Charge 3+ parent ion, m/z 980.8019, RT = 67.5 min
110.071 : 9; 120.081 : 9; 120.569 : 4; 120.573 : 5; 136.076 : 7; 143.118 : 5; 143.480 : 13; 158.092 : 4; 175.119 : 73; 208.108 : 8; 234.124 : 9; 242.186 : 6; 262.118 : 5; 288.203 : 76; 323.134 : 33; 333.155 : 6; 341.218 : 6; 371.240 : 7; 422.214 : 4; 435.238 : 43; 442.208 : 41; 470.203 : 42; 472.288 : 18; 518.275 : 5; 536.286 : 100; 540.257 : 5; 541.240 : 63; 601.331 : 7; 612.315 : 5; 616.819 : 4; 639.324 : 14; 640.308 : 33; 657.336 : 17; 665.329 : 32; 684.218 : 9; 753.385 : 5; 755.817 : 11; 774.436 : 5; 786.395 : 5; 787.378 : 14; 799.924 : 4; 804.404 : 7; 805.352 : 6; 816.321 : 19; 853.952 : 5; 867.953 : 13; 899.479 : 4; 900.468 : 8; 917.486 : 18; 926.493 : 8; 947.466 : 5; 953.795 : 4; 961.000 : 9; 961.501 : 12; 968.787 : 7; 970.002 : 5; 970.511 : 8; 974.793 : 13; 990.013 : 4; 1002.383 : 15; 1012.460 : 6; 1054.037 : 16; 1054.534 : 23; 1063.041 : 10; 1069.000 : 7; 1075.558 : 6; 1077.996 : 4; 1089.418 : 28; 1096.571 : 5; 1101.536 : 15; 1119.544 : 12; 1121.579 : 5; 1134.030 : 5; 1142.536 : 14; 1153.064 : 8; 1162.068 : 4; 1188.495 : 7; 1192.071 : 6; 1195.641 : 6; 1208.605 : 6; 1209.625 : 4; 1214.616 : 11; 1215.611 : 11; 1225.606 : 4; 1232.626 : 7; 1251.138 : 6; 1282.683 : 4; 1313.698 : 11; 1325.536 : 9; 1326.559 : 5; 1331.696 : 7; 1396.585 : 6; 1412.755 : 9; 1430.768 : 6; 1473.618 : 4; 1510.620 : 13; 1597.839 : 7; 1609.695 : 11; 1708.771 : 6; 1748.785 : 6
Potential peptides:
1) QPNFAVFLSDIVVNAHVSGEC(+47.98)ETM(+15.99)LR (prob. 0.90)
Error: +1.5 ppm
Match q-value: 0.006
Order not fixed by the main ion series: Q1-A5, S9-D10, G19-E20
Annotation: 110.071 (immonium H), 120.081 (immonium F), 158.092 (y1-NH3), 175.119 (y1), 208.108 (b2-H2O), 234.124 (internal NF-CO), 262.118 (internal NF), 288.203 (y2), 323.134 (b3-NH3), 333.155 (internal NFA), 371.240 (y3-CH4SO), 422.214 (internal VNAH), 435.238 (y3), 470.203 (b4-NH3), 472.288 (y4-CH4SO), 518.275 (y4-H2O), 536.286 (y4), 540.257 (b5-H2O), 541.240 (b5-NH3), 601.331 (y5-CH4SO), 639.324 (b6-H2O), 640.308 (b6-NH3), 657.336 (b6), 665.329 (y5), 755.817 (y13^2+), 786.395 (b7-H2O), 787.378 (b7-NH3), 804.404 (b7), 805.352 (y14^2+), 816.321 (y6), 867.953 (b16-H2O^2+), 899.479 (b8-H2O), 900.468 (b8-NH3), 917.486 (b8), 926.493 (b17^2+), 961.000 (b18-H2O^2+), 961.501 (b18-NH3^2+), 970.002 (b18^2+), 970.511 (b18^2+ isotope), 974.793 (prec-H2O^3+), 990.013 (b19-NH3^2+), 1002.383 (y8), 1012.460 (y18^2+), 1054.037 (b20-H2O^2+), 1054.534 (b20-NH3^2+), 1063.041 (b20^2+), 1069.000 (y19^2+), 1089.418 (y9), 1101.536 (b10-H2O), 1119.544 (b10), 1134.030 (y20-NH3^2+), 1142.536 (y20^2+), 1188.495 (y10), 1192.071 (y21^2+), 1214.616 (b11-H2O), 1215.611 (b11-NH3), 1232.626 (b11), 1313.698 (b12-H2O), 1325.536 (y11), 1331.696 (b12), 1396.585 (y12), 1412.755 (b13-H2O), 1430.768 (b13), 1510.620 (y13), 1597.839 (b15-H2O), 1609.695 (y14), 1708.771 (y15)

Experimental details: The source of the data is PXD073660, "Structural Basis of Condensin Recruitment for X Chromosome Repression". The sample analysed here came from Caenorhabditis elegans. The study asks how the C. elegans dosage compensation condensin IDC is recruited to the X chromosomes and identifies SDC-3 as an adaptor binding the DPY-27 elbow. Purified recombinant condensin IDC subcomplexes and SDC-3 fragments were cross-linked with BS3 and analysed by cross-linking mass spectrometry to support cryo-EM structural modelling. Recombinant proteins cross-linked with 0.5 mM BS3, cross-linked bands excised from SDS-PAGE, in-gel trypsin digest; Vanquish Neo with 50 cm µPAC Neo column, 60 min gradient; Orbitrap Ascend DDA, stepped HCD. Proteolysis: trypsin. The peptides were measured on Orbitrap Ascend.